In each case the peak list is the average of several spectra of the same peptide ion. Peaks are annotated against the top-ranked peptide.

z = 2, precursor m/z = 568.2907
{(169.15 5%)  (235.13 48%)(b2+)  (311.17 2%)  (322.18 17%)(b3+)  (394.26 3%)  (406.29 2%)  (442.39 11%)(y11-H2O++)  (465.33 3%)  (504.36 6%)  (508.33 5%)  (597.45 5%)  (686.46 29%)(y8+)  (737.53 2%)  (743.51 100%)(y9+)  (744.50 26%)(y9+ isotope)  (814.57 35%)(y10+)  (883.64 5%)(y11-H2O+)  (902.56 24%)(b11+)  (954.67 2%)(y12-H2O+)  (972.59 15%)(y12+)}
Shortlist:
1) YASAGGGPVAASK	confident
Mods: none; Monoisotopic mass: 1134.5669 Da; Bonds covered: 6 of 12; Order taken from the database: G6-A11, S12-K13

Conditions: The specimen is from Zea mays. Fragmentation: HCD. Fragment masses are of low resolution, good to about 0.5 m/z.